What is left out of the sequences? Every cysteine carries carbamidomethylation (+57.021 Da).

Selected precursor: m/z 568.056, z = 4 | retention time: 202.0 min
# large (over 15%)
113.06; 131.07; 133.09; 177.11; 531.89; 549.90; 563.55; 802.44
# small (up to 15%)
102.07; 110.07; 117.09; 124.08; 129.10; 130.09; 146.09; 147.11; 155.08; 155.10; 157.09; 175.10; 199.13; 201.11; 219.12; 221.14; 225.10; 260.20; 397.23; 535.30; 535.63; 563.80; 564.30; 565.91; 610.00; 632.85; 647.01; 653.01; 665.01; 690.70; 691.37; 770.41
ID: QALESHPLEPGRALPSPNDLK [90%]
Modifications: none; Calculated mass: 2268.1862 Da; Source protein: 1-phosphatidylinositol 4,5-bisphosphate phosphodiesterase beta-4 (PLCB4, Q15147); Protein positions: 435-455
Assignments: 147.11: y1+, 260.20: y2+, 770.41: y7+, 632.85: y12++, 802.44: y15++, 535.30: y15+++, 610.00: y17+++, 653.01: y18+++, 690.70: y19+++, 129.10: y1-H2O+, 130.09: y1-NH3+, 563.55: p-H2O++++, 563.80: p-NH3++++, 110.07: imm(H), 535.63: y15+++ iso1

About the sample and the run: Derived from Homo sapiens. Sample details: material: colorectal tissue, microdissected cells (FFPE); clinical group: adenoma. Proteins were digested with trypsin. The technique used to fragment the peptides was HCD.